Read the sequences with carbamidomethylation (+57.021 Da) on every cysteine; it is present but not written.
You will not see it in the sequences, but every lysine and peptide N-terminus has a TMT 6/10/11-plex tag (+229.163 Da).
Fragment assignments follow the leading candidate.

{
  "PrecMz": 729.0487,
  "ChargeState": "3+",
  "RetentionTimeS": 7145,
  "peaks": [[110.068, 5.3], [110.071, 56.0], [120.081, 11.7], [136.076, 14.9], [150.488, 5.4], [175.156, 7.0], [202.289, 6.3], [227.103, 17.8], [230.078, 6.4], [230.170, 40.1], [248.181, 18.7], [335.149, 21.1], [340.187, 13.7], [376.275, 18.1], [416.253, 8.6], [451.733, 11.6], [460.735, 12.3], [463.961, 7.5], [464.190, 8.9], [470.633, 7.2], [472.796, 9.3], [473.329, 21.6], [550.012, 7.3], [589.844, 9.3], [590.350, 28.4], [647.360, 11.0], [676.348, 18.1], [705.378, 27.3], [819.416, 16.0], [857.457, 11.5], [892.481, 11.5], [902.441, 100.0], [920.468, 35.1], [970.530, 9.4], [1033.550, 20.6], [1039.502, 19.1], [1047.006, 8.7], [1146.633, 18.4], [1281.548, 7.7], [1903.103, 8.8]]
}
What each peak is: 335.149 [y2 +CR], 464.190 [y3 +E], 676.348 [y5 +IV], 902.441 [y7 +PE], 1039.502 [y8 +H], 590.350 [b3 +FNV], 705.378 [b4 +N[Deamidated]], 819.416 [b5 +N], 920.468 [b6 +T], 1033.550 [b7 +I], 1146.633 [b8 +L], 227.103 [int. PE], 230.078 [int. N[Deamidated]N], 340.187 [int. PEI], 110.071 [immonium H], 120.081 [immonium F], 230.170 [intact tag]
Best candidate: FNVN[Deamidated]NTILHPEIVECR
Probability correct: 0.98
Modified residues: deamidation on N4
Chemical formula: C93[13C]4H154N25[15N]O29S
Calculated monoisotopic mass: 2184.1200 Da
Error: +1.9 ppm
Intensity explained: 66%
Cleavages seen: 10 of 15
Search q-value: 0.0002
Species: Felis catus
Order not fixed by the main ion series: F1-V3, P10-E11, I12-V13, C15-R16

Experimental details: Source species: Felis catus. Digestion enzyme: trypsin. Instrument = Orbitrap Fusion Lumos.